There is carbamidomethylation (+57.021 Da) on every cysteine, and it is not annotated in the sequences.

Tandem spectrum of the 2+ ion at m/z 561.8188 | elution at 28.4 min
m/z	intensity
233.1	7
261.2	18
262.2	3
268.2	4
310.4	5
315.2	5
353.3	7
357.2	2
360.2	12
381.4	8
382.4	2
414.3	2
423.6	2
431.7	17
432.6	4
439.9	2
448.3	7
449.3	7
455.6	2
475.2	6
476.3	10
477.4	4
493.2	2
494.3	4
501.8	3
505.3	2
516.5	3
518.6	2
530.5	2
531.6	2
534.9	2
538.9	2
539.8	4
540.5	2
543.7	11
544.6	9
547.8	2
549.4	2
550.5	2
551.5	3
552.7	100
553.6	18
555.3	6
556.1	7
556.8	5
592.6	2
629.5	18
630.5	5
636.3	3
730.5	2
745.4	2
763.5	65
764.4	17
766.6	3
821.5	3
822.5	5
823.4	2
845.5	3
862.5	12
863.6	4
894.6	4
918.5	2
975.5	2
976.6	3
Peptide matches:
1. IFVPDGHPLK (firm)
Elemental formula: C54H83N13O13
Precursor error: -0.3 ppm
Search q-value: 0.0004
Order not shown by the fragments: I1-F2, P4-D5, P8-L9
Interpreted peaks:
233.1	7	a2
261.2	18	b2
262.2	3	unknown
268.2	4	unknown
310.4	5	unknown
315.2	5	unknown
353.3	7	unknown
357.2	2	y3
360.2	12	b3
381.4	8	unknown
382.4	2	unknown
414.3	2	unknown
423.6	2	unknown
431.7	17	y8²⁺
432.6	4	unknown
439.9	2	unknown
448.3	7	unknown
449.3	7	unknown
455.6	2	unknown
475.2	6	unknown
476.3	10	y4-H2O
477.4	4	unknown
493.2	2	unknown
494.3	4	y4
501.8	3	unknown
505.3	2	unknown
516.5	3	unknown
518.6	2	unknown
530.5	2	unknown
531.6	2	unknown
534.9	2	unknown
538.9	2	unknown
539.8	4	unknown
540.5	2	unknown
543.7	11	unknown
544.6	9	unknown
547.8	2	unknown
549.4	2	unknown
550.5	2	unknown
551.5	3	y5
552.7	100	prec-H2O²⁺
553.6	18	unknown
555.3	6	unknown
556.1	7	unknown
556.8	5	unknown
592.6	2	unknown
629.5	18	b6
630.5	5	b6 isotope
636.3	3	unknown
730.5	2	unknown
745.4	2	y7-H2O
763.5	65	y7
764.4	17	y7 isotope
766.6	3	b7
821.5	3	unknown
822.5	5	unknown
823.4	2	unknown
845.5	3	unknown
862.5	12	y8
863.6	4	unknown
894.6	4	unknown
918.5	2	unknown
975.5	2	unknown
976.6	3	b9

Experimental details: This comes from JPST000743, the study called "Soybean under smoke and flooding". Experimental condition: organism: Glycine max. Proteins were digested with trypsin. The instrument in this experiment was LTQ Orbitrap. Fragment masses are of low resolution, good to about 0.5 m/z.